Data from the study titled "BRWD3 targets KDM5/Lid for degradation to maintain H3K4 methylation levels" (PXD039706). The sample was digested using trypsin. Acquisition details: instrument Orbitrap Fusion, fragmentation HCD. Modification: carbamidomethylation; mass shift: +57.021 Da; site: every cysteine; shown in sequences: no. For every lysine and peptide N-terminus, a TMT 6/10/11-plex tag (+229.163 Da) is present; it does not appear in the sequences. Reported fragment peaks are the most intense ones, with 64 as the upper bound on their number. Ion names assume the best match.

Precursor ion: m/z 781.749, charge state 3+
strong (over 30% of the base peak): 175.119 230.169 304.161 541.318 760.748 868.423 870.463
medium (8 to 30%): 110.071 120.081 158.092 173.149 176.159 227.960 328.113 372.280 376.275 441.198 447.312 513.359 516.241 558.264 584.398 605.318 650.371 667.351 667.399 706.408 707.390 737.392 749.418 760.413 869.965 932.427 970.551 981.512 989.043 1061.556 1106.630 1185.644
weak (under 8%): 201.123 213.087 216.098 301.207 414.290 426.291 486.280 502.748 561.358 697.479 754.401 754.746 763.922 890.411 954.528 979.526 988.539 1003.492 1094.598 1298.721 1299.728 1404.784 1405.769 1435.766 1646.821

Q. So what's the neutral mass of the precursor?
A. The calculation (m/z − 1.00728) × 3 returns 2342.225 Da.

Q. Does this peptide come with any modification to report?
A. Yes, it has oxidation on M1.

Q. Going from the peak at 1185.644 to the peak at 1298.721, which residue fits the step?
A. A difference of 113.077 is observed; it matches leucine or isoleucine (L/I), residue mass 113.084.

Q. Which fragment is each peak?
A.
  175.119 y_1
  304.161 y_2
  516.241 y_4
  970.551 y_6
  1185.644 y_8
  1298.721 y_9
  706.408 y_10++
  763.922 y_11++
  869.965 y_13++
  605.318 b_3
  932.427 b_6
  158.092 y_1-NH3
  426.291 b_2-CH4SO
  541.318 b_3-CH4SO
  868.423 b_6-CH4SO
  981.512 b_7-CH4SO
  1094.598 b_8-CH4SO
  760.413 precursor-CH4SO+++
  328.113 internal-DPD
  441.198 internal-LDPD
  667.399 internal-PKPD
  230.169 cleaved tag
  1299.728 y_9 M+1

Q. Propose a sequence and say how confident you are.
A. M[+15.9949]LDPDDLINTPKPDER - 0.99

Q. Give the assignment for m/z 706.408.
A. The peak at m/z 706.408 is the ion y_10++, which here means the last 10 residues (LINTPKPDER), charge 2+.

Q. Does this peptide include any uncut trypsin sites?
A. It has none.